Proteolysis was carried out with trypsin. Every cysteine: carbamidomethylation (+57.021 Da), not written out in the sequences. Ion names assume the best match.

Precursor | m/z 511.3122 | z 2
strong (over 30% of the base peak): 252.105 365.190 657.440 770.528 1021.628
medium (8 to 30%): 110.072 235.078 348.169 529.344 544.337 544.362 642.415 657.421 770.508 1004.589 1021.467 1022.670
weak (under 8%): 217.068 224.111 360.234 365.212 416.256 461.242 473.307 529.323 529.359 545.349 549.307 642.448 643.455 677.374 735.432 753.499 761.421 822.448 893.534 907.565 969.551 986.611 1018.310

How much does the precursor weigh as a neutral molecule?
In daltons, 1020.610, from (m/z − 1.00728) × 2.

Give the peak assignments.
360.234 -> y3; 544.362 -> y5; 657.440 -> y6; 770.528 -> y7; 252.105 -> b2; 365.190 -> b3; 549.307 -> b5; 753.499 -> y7-NH3; 235.078 -> b2-NH3; 348.169 -> b3-NH3; 461.242 -> b4-NH3; 224.111 -> a2; 1021.628 -> precursor; 110.072 -> immonium H

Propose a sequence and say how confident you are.
NHIIAIGRK 99%

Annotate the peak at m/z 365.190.
m/z 365.190 corresponds to b3, i.e. the first 3 residues (NHI), charge 1+.

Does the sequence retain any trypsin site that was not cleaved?
Uncut after R8; total 1.

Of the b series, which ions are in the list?
b2, b3 and b5.